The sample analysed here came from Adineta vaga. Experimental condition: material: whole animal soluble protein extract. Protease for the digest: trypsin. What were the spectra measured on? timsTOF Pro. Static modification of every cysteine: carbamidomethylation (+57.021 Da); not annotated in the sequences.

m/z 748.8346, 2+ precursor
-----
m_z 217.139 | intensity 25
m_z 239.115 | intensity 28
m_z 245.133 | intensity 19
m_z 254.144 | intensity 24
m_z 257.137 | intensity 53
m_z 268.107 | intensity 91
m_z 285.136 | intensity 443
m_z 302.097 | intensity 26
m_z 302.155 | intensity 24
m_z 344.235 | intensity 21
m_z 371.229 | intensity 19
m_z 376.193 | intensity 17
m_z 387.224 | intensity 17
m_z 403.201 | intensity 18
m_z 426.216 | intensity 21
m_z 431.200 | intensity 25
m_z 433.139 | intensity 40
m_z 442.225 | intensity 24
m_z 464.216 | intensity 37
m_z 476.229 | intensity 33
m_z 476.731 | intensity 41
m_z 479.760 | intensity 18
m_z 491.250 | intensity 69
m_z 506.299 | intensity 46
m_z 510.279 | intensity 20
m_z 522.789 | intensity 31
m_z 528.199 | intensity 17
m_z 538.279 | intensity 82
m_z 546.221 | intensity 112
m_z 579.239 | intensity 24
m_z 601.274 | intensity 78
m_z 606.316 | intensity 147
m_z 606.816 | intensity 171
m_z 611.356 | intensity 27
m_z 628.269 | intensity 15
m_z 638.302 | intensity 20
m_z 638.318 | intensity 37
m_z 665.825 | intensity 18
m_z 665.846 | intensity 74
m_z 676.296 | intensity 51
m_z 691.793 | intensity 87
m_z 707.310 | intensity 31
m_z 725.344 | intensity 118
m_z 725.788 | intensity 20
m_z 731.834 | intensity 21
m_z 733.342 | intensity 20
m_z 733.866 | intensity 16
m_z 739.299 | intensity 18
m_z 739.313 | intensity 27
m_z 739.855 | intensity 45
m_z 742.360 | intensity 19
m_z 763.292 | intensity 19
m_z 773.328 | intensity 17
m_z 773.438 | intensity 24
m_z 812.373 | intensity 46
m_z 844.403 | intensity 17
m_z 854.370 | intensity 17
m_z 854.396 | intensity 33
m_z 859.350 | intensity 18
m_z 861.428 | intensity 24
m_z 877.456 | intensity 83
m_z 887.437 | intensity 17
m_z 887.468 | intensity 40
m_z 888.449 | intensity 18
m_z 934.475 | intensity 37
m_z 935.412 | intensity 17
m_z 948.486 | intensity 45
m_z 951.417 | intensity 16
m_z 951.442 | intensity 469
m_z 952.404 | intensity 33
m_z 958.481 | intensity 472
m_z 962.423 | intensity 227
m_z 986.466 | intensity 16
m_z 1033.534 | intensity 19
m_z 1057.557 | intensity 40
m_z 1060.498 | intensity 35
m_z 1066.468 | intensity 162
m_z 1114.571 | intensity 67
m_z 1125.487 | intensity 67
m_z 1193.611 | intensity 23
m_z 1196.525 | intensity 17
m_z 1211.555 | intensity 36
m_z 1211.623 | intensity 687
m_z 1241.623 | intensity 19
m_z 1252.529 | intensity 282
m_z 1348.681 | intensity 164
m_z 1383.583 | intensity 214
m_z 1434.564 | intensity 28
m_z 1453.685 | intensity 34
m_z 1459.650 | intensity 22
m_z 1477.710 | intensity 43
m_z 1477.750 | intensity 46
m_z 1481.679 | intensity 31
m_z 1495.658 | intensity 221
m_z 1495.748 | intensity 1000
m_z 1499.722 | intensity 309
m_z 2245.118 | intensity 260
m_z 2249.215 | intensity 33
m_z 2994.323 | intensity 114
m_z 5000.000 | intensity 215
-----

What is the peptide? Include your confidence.
IMGEDPESFTQDK (99%)

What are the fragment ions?
217.139 a2, 245.133 b2, 302.155 b3, 403.201 a4, 431.200 b4, 476.229 y8^2, 491.250 y4, 546.221 b5, 638.318 y5, 725.344 y6, 854.396 y7, 859.350 b8, 951.442 y8, 1066.468 y9, 1252.529 y11, 1383.583 y12
Likely also present: FHPGVPIFHEGMK, charge 2, m/z 748.38; its peaks: 285.136 b2, 464.216 y4, 538.279 b5, 861.428 y7, 958.481 y8, 1057.557 y9, 1114.571 y10, 1211.623 y11, 1348.681 y12